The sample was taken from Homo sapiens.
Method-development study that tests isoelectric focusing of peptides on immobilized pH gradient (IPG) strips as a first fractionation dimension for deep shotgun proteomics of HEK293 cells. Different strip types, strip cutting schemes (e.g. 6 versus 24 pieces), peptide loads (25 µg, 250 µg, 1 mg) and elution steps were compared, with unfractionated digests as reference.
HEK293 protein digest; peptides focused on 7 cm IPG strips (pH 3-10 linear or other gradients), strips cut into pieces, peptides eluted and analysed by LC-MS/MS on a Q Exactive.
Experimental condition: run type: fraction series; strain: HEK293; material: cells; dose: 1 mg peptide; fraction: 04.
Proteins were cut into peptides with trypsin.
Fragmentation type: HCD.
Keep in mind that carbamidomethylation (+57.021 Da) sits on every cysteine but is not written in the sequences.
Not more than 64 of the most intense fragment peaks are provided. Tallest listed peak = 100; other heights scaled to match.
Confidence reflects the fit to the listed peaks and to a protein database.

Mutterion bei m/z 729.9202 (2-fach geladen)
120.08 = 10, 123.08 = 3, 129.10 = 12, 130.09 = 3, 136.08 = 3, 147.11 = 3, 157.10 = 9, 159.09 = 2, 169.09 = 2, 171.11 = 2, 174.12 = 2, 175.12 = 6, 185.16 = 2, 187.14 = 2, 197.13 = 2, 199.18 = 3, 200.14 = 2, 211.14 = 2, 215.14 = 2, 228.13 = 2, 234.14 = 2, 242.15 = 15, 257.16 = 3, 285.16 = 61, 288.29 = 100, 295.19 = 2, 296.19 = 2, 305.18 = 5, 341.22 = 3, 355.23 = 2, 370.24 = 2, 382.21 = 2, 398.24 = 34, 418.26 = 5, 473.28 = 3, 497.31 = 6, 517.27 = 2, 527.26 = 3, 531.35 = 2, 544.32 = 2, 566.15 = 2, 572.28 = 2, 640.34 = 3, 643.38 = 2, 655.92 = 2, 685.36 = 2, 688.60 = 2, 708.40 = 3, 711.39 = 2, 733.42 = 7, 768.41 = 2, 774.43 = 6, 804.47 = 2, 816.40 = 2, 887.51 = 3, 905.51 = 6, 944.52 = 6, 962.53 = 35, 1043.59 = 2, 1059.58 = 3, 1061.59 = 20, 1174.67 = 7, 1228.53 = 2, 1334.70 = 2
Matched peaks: 147.11 [y1 +K], 234.14 [y2 +S], 305.18 [y3 +A], 418.26 [y4 +L], 531.35 [y5 +L], 733.42 [y7 +AM], 804.47 [y8 +A], 905.51 [y9 +T], 962.53 [y10 +G], 1061.59 [y11 +V], 157.10 [b1 +[Carbamyl]-L], 285.16 [b2 +Q], 398.24 [b3 +L], 497.31 [b4 +V], 130.09 [y1-NH3], 944.52 [y10-H2O], 1043.59 [y11-H2O], 708.40 [b7-H2O], 129.10 [a1], 257.16 [a2], 370.24 [a3], 242.15 [internal QL], 341.22 [internal QLV]
Call: [Carbamyl]-LQLVGTAAMLLASK - almost certain, 99%
Modified residues: carbamylation on the N-terminus | Formula: C64H115N17O19S | Mass error: -1.2 ppm | Cleavages seen: 12 of 13 | Stretches of unproven order: A8-M9